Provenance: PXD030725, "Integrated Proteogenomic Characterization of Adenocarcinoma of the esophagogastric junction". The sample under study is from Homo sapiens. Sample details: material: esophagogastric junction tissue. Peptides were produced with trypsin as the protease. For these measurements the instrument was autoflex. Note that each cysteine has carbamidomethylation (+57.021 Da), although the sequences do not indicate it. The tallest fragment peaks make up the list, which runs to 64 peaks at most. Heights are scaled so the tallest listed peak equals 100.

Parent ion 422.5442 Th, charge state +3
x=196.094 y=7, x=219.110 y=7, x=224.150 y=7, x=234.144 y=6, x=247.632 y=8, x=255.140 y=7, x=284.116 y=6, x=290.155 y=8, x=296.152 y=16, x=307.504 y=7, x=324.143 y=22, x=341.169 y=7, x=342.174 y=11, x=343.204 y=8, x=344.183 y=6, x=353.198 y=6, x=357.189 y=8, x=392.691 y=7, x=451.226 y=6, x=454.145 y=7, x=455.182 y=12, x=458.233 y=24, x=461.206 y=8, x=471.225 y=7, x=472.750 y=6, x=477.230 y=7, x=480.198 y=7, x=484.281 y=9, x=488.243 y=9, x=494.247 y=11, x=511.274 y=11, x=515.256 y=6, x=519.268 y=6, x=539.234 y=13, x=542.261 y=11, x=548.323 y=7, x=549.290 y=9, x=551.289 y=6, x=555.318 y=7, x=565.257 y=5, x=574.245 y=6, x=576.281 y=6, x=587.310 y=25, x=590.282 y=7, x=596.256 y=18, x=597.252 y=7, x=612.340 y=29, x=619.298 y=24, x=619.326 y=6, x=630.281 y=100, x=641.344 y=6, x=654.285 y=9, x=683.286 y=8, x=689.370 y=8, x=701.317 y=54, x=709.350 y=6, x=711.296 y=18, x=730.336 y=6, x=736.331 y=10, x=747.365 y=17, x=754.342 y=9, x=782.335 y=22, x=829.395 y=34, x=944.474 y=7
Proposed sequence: HWIGCGAHLSK
Confidence in the match: almost certain, 99%
PTMs: only the fixed ones; Monoisotopic mass: 1264.6135 Da; Matched intensity: 26%; Bonds covered: 7 of 10; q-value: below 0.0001; Taxon: Homo sapiens; Precursor neutral mass: 1264.611 Da; Order not fixed by the main ion series: H1-W2, H8-L9, S10-K11
Marked peaks: 234.14: y2 | 247.63: b4++ | 296.15: a2 | 324.14: b2 | 357.19: int. WIG | 484.28: y4 | 494.25: b4 | 555.32: y5 | 612.34: y6 | 654.29: b5 | 711.30: b6 | 754.34: a7 | 782.34: b7 | 829.40: y8